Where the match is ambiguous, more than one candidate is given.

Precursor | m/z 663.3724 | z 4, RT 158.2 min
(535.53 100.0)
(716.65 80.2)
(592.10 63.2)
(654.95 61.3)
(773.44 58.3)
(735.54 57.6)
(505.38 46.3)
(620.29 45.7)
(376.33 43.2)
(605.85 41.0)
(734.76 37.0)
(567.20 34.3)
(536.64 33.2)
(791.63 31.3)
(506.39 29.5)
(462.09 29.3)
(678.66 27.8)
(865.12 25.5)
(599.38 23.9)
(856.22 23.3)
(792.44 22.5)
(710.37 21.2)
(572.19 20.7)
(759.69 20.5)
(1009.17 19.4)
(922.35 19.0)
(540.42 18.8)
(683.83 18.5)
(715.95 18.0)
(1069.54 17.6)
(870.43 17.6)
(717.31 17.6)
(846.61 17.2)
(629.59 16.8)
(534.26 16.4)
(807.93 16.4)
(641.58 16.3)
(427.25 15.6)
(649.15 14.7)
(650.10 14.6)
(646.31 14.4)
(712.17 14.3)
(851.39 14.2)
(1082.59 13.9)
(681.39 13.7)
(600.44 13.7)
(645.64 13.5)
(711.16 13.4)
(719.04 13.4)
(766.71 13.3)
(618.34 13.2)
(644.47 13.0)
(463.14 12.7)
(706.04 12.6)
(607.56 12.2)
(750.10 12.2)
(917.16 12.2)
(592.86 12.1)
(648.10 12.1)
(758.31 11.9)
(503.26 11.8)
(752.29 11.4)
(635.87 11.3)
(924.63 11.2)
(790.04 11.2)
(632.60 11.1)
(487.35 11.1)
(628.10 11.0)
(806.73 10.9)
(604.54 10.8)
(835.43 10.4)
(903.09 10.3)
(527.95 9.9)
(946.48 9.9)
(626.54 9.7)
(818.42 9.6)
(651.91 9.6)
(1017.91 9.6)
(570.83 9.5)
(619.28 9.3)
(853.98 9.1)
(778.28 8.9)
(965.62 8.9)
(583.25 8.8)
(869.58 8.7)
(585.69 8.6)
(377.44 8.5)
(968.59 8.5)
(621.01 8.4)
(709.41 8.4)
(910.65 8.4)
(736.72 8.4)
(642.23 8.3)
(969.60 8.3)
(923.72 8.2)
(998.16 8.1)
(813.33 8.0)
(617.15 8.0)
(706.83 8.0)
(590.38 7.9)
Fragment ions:
376.33,y1 +K(tmt)
505.38,y2 +E
618.34,y3 +L
846.61,y5 +DL
734.76,y12^2+
791.63,y13^2+ +I
865.12,y14^2+ +F
709.41,b4
922.35,b6 +NV
1069.54,b7 +F
903.09,b15^2+
620.29,b3-18 or b9^2+
377.44,y1 M+1
Suggested sequence: (tmt)-M(ox)NFANVFIGANPLAVDLLEK(tmt) (almost certain, 99%)
Mods: a TMT 6/10/11-plex tag on the N-terminus, oxidation on M1 and a TMT 6/10/11-plex tag on K20
Elemental formula: C116[13C]8H198N26[15N]2O33S
Calculated mass: 2649.4606 Da
Mass error: -0.0 ppm
Explained intensity: 17%
Precursor neutral mass: 2649.460 Da
Order not fixed by the main ion series: M1-A4, N5-V6, G9-V15, D16-L17

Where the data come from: organism=Homo sapiens. Proteins were digested with trypsin. Which instrument and fragmentation? Orbitrap Fusion Lumos and CID. The fragment scans are low resolution (about ±0.5 m/z).